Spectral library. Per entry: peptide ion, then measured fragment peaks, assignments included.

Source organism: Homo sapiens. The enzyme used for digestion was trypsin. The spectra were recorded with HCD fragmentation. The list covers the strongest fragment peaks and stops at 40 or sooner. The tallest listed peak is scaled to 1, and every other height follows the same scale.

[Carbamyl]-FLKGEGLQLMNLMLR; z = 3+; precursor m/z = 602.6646
159.113; 1.000
175.119; 0.130 y1
187.107; 0.412
217.137; 0.074
233.165; 0.074
246.090; 0.055 internal MN
258.144; 0.071
288.203; 0.105 y2
300.156; 0.058 internal EGL
359.173; 0.091 internal LMN
373.171; 0.054
391.236; 0.062
419.243; 0.194 y3
432.263; 0.094 b3
478.270; 0.138
500.776; 0.071
532.329; 0.163 y4
607.311; 0.236
629.338; 0.071 y5-NH3
640.310; 0.060
646.370; 0.603 y5
657.336; 0.075 b6-H2O
658.320; 0.141 b6-NH3
675.348; 0.165 b6
720.394; 0.301
753.384; 0.068
760.382; 0.077 y6-NH3
771.410; 0.096 b7-NH3
777.410; 0.604 y6
788.402; 0.073
833.481; 0.160
873.472; 0.076 y7-NH3
890.493; 0.469 y7
899.460; 0.065 b8-NH3
916.483; 0.069 b8
917.499; 0.053
948.508; 0.277
1001.525; 0.083 y8-NH3
1018.549; 0.073 y8
1019.543; 0.869
How sure: firm, 99%